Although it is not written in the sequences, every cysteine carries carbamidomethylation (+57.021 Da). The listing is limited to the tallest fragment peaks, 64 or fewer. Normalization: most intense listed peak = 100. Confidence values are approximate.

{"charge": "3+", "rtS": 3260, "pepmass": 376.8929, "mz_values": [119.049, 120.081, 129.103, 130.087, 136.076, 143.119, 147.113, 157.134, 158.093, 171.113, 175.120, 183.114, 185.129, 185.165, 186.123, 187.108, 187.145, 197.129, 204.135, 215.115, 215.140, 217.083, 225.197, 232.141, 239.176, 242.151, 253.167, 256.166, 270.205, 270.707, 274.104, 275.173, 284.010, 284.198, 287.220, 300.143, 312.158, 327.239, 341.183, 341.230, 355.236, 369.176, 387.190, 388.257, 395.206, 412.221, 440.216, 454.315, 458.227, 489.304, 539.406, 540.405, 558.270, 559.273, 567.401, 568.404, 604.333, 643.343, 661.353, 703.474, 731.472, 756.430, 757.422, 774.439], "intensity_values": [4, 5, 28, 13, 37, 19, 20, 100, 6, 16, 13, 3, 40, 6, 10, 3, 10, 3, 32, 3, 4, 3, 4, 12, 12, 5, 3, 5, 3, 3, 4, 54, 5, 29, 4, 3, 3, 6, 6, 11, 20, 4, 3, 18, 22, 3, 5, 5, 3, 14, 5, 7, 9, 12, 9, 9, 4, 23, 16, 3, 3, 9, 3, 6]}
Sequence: AIVAIGDTLAGK
Certainty: secure
Mods: none; Chemical formula: C50H89N13O16; Calculated mass: 1127.6550 Da; Precursor mass error: +1.6 ppm; Bond coverage: 10 of 11; Source protein: Protein transport protein Sec16B (SEC16B, Q96JE7); Protein positions: 546-557; Order not shown by the fragments: A1-I2
Fragment matches: 129.103 y1-H2O, 130.087 y1-NH3, 143.119 internal VA-CO, 147.113 y1, 157.134 a2, 171.113 internal VA, 185.129 b2, 186.123 y2-H2O, 187.108 y2-NH3, 187.145 internal TL-CO, 197.129 internal TL-H2O, 204.135 y2, 215.140 internal TL, 217.083 internal DT, 242.151 internal AIG, 274.104 internal GDT, 275.173 y3, 284.198 b3, 327.239 a4, 355.236 b4, 387.190 internal IGDT, 388.257 y4, 489.304 y5, 604.333 y6, 643.343 y7-H2O, 661.353 y7, 756.430 y8-H2O, 774.439 y8

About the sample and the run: The sample comes from Homo sapiens. Proteolysis was carried out with trypsin. How were the ions fragmented? By HCD.